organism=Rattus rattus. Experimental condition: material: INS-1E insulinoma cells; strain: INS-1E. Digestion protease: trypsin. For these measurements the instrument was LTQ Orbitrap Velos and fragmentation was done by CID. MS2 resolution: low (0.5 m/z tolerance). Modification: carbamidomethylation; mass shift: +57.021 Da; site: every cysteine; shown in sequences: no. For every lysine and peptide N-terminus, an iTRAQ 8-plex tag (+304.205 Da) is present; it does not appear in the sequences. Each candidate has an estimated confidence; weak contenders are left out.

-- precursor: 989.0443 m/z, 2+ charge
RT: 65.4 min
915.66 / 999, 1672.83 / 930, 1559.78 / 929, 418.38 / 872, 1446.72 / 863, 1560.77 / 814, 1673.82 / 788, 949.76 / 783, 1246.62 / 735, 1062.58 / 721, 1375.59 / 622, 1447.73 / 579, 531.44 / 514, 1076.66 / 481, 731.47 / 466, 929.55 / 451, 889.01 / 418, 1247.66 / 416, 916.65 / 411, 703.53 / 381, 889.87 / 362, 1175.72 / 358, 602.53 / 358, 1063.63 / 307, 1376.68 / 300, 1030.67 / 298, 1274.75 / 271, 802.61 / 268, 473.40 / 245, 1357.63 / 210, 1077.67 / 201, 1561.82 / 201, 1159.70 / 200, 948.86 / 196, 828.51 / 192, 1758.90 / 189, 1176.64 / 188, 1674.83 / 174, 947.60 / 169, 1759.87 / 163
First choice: LLAESEDLVTELQGR - near certain, 99%
Chemical formula: C78[13C]7H145N22[15N]O30; Theoretical neutral mass: 1976.0733 Da; Precursor error: +0.4 ppm; Bond coverage: 10 of 14; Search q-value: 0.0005
Peak identities: 418.38 b1, 473.40 y4, 531.44 b2, 602.53 b3, 703.53 y6 or a4, 731.47 b4, 802.61 y7, 915.66 y8, 916.65 y8 M+1, 929.55 b6-H2O, 947.60 b6, 1030.67 y9, 1062.58 b7, 1063.63 b7 M+1, 1159.70 y10, 1175.72 b8, 1176.64 b8 M+1, 1246.62 y11, 1247.66 y11 M+1, 1274.75 b9, 1357.63 y12-H2O, 1375.59 y12, 1376.68 y12 M+1, 1446.72 y13, 1447.73 y13 M+1, 1559.78 y14, 1560.77 y14 M+1